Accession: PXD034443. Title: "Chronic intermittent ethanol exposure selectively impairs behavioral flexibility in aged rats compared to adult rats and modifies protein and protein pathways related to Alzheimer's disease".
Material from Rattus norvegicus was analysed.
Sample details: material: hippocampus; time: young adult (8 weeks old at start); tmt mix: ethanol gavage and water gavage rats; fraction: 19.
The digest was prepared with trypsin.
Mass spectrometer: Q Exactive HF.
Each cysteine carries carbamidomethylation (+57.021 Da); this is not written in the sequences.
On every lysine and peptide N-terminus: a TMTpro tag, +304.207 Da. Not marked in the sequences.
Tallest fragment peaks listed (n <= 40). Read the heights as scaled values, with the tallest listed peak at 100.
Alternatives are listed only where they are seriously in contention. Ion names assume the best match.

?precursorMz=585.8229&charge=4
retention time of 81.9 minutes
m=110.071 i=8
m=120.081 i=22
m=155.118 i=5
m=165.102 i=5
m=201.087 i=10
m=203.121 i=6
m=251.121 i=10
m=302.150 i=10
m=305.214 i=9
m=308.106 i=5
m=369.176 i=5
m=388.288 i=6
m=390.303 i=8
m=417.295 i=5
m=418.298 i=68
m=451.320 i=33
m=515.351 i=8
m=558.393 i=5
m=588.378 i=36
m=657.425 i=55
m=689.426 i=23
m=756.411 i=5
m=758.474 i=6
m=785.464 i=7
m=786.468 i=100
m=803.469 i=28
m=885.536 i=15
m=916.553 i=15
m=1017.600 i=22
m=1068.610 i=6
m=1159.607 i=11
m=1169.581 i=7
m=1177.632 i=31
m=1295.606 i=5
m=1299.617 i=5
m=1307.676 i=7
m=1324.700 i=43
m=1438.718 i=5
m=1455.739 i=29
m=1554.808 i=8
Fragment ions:
451.320,y1
588.378,y2
689.426,y3
803.469,y4
916.553,y5
1017.600,y6
1177.632,y7
1324.700,y8
1455.739,y9
1554.808,y10
418.298,b1
515.351,b2
657.425,b4
786.468,b5
885.536,b6
785.464,y4-H2O
1307.676,y8-NH3
1438.718,y9-NH3
390.303,a1
558.393,a3
758.474,a5
201.087,int(AE)
308.106,int(FC)
369.176,int(PAAE)
110.071,immonium H
120.081,immonium F
305.214,intact tag
Likeliest peptide: LPAAEVMFCTLNTHK (near certain)
Modifications: only the fixed ones
Elemental formula: C92[13C]14H172N22[15N]4O28S2
Mass error: -0.1 ppm
Cleavages seen: 13 of 14
From protein: PDZ domain-containing protein GIPC1 (Gipc1, Q9Z254)
Protein's organism: Rattus norvegicus
Residues whose order the peaks leave open: none